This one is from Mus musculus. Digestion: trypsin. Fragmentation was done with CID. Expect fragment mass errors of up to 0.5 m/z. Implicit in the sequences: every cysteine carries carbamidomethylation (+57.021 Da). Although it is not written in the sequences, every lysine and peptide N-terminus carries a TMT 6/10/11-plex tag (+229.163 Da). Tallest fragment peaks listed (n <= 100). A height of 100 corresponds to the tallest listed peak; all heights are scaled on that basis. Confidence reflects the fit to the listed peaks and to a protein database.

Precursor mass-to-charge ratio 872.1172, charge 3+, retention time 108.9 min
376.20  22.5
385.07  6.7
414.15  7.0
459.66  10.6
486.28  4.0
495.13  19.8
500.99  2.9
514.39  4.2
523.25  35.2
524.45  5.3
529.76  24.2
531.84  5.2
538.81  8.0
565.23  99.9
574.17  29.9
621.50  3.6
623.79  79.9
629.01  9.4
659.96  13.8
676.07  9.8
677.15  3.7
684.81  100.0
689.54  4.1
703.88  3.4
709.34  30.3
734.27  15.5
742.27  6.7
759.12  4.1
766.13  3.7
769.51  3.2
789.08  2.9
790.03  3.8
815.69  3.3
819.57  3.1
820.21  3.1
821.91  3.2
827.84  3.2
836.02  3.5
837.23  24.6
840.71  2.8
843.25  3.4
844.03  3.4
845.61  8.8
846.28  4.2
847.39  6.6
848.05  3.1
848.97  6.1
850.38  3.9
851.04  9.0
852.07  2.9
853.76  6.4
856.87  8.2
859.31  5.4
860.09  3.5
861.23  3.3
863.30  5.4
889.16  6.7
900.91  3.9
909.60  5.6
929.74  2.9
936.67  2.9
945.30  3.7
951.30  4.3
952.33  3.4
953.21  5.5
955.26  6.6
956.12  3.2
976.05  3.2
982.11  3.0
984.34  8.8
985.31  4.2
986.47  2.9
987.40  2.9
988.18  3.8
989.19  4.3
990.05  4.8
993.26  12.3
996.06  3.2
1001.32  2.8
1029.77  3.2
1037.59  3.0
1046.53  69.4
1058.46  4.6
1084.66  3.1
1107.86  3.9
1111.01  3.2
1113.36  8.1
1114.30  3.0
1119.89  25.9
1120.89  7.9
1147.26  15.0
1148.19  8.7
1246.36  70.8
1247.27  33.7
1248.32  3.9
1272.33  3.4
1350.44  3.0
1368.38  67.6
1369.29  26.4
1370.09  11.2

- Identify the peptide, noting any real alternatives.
  GTLQCEASAVPSAEFQWFK
Reliability: 0.99
Alternative assignments: none

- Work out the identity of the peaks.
    684.81 y9 2+
  565.23 b9-H2O 2+
  623.79 b10 2+
  1246.36 b10
  1046.53 b17 2+
  1368.38 y9
  523.25 y2
  1247.27 b10 isotope
  709.34 y3
  574.17 b9 2+
  1369.29 y9 isotope
  1119.89 b18 2+
  837.23 y4
  376.20 y1
  495.13 b7 2+
  734.27 y10 2+
  1147.26 b9
  993.26 y15 2+
  459.66 b6 2+
  676.07 y9-NH3 2+ or y9-H2O 2+
  629.01 b4
  984.34 y5
  1148.19 b9 isotope
  1113.36 y6
  524.45 y2 isotope
  989.19 b7
  985.31 y5 isotope
  1114.30 y6 isotope
  789.08 b5
  500.99 b3

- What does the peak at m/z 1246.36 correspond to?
  At m/z 1246.36: b10, corresponding to the first 10 residues (GTLQCEASAV), charge 1+.